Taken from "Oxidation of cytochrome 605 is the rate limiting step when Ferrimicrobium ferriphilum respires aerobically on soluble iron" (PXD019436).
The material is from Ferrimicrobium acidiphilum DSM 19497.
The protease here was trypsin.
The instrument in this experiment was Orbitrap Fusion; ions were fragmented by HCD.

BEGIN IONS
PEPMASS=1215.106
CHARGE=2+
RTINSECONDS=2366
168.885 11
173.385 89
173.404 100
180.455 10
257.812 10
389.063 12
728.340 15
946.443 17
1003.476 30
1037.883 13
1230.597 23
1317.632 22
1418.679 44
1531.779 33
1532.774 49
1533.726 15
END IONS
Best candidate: LALEDADAVITSGGLGPTQ[Deamidated]DDITR
Confidence in the match: medium, 80%
Alternative assignments: another sequence or form [very low, 20%]
Neutral mass: 2428.197 Da
Marked peaks:
m/z 946.443: y8
m/z 1003.476: y9
m/z 1230.597: y12
m/z 1317.632: y13
m/z 1418.679: y14
m/z 1531.779: y15
m/z 728.340: b7
m/z 1532.774: y15 isotope